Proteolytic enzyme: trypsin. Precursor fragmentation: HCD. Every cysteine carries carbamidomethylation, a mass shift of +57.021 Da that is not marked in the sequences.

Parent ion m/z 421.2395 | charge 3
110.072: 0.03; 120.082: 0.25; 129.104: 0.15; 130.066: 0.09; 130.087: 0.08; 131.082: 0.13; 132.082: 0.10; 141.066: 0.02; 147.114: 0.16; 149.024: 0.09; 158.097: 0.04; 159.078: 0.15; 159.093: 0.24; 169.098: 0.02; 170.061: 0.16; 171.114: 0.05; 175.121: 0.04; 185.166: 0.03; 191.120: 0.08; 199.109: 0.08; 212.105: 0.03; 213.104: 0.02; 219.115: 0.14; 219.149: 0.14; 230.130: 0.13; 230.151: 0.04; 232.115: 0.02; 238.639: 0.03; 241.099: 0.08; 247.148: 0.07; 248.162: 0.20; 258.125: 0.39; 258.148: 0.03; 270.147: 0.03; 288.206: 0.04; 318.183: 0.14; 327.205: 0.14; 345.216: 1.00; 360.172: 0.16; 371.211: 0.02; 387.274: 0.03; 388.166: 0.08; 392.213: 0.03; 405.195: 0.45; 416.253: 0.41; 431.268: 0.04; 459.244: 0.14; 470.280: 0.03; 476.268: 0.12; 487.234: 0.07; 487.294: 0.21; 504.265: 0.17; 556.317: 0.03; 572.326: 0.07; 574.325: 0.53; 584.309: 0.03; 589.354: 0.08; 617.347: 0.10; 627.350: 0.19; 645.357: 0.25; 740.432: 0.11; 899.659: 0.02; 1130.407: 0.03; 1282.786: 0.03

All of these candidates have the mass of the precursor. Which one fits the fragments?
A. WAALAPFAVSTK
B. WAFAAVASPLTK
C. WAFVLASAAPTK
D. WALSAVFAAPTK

Answer: C (WAFVLASAAPTK). Ion matches (b and y): 3 for A, 4 for B, 11 for C and 7 for D.

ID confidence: confident, 99%
Ion assignments:
- y3, 345.216
- y6, 574.325
- b3, 405.195
- y4, 416.253
- b2, 258.125
- y7, 645.357
- immonium F, 120.082
- immonium W, 159.093
- y5, 487.294
- y2, 248.162
- y7-H2O, 627.350
- b4, 504.265
- y1, 147.114
- internal-AS, 159.078
- y1-H2O, 129.104
- y3-H2O, 327.205
- internal-FV-CO, 219.149
- internal-AF, 219.115
- internal-AFV, 318.183
- a2, 230.130
- internal-AS-CO, 131.082
- a4, 476.268
- y8-H2O, 740.432
- b5, 617.347
- a5, 589.354
- internal-PT, 199.109
- y1-NH3, 130.087
- internal-AF-CO, 191.120
- internal-FV, 247.148
- internal-PT-CO, 171.114
- y2-H2O, 230.151
- internal-AFVL, 431.268
- internal-APT, 270.147
- y6-H2O, 556.317
- internal-AP, 169.098
- y8-NH3 2+, 371.211
- internal-AS-H2O, 141.066